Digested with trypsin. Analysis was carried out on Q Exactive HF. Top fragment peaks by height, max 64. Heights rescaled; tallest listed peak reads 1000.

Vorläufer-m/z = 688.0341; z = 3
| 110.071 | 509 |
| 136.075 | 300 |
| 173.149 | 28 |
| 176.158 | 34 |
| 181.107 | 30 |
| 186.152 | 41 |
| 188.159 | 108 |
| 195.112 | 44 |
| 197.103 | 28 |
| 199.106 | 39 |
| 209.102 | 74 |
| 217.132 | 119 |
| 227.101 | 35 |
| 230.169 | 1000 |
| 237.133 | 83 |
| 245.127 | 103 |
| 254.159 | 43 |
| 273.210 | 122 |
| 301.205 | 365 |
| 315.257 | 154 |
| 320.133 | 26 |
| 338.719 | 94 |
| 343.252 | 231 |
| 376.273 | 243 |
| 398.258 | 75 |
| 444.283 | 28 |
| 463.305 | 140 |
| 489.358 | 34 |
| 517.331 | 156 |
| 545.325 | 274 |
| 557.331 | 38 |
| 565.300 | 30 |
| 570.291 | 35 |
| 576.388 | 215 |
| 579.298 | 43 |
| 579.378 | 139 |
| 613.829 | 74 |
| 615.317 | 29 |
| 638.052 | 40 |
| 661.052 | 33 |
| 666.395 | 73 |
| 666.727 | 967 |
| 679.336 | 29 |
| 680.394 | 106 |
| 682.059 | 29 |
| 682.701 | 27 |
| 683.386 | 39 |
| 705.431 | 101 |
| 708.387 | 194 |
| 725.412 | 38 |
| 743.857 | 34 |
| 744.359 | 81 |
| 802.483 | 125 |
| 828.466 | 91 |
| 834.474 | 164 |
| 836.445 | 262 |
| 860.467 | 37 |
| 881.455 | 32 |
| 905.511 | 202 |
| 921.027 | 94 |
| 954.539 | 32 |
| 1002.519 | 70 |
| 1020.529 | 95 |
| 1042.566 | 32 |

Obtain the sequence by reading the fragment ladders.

Precursor at m/z 688.0341 and 3+, hence neutral mass 2061.080 Da.

y ladder from the C-terminus, baseline water + proton = 19.018:
y1 376.273: +357.255 = K(+229.16)
y2 463.305: +87.032 = S
y3 576.388: +113.083 = L/I
y4 705.431: +129.043 = E
y5 834.474: +129.043 = E
y6 905.511: +71.037 = A
y7 1042.566: +137.055 = H
Last y ion to MH+: 1019.52 = a gap that this step does not resolve

Starting from a proton (1.007), the b series reads from the N-terminus:
b1 301.205: +300.198 = A with the terminal +229.16
b2 398.258: +97.053 = P
b3 545.325: +147.067 = F
b4 708.387: +163.062 = Y
b5 836.445: +128.058 = Q
b7 1020.529: +184.084 = a gap (could be P + S, in either order)

Combined: [+229.1629]-APFYQ<gap 184.084>HAEELSK[+229.1629]. These steps give only the mass of each gap. I and L are not distinguished.

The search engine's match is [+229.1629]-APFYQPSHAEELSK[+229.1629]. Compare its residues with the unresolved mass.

184.084: PS, 184.085 by calculation
The whole peptide comes to 2061.094 Da, against 2061.080 measured.

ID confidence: firm
Marked peaks: y1+ (376.273) | y2+ (463.305) | y3+ (576.388) | y4+ (705.431) | y5+ (834.474) | y6+ (905.511) | y7+ (1042.566) | y8++ (565.300) | y9++ (613.829) | y13++ (881.455) | b1+ (301.205) | b2+ (398.258) | b3+ (545.325) | b4+ (708.387) | b5+ (836.445) | b7+ (1020.529) | b8++ (579.298) | b10++ (679.336) | b11++ (743.857) | b7-H2O+ (1002.519) | b8-H2O++ (570.291) | a1+ (273.210) | a3+ (517.331) | a4+ (680.394) | HA-CO internal (181.107) | HA internal (209.102) | PF-CO internal (217.132) | PF internal (245.127) | imm(H) (110.071) | imm(Y) (136.075) | cleaved tag (230.169)